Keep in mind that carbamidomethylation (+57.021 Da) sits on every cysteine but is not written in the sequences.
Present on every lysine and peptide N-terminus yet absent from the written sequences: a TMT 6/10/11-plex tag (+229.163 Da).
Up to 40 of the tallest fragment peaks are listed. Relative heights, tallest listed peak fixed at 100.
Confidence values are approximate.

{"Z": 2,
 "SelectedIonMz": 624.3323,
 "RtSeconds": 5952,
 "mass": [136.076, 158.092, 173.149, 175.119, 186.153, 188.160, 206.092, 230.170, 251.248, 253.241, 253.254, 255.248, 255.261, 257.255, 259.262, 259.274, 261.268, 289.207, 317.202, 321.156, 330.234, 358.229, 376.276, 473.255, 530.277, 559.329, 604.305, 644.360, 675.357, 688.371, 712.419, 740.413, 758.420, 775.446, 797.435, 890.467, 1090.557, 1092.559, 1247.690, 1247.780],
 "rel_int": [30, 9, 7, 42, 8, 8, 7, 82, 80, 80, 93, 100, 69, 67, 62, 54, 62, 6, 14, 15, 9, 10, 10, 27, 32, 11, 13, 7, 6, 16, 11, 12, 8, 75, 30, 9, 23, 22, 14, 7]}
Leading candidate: WLDSNVER
Estimated probability: 90%
Not ruled out: none found
Mods: only the fixed ones
Theoretical neutral mass: 1246.6509 Da
Backbone bonds with an ion: 2 of 7
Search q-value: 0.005
Measured neutral mass: 1246.650 Da
Stretches of unproven order: W1-D3, S4-E7
Peaks accounted for: 230.170: intact tag, 175.119: y1, 604.305: y5, 158.092: y1-NH3, 644.360: b3
Probably co-isolated: QDGPLGLYR (2+, m/z 624.35): 473.255: b2, 530.277: b3, 740.413: b5, 775.446: y7, 797.435: b6, 890.467: y8

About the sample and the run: Organism: Mytilus galloprovincialis. Sample conditions: material: oocytes; multiplexed conditions: seawater control, DMSO 1.5 M, ethylene glycol 1.5 M, each cryoprotectant with flash freezing or monitored slow freezing; fraction: 3. The enzyme used for digestion was trypsin. Mass spectrometer used: LTQ Orbitrap Elite.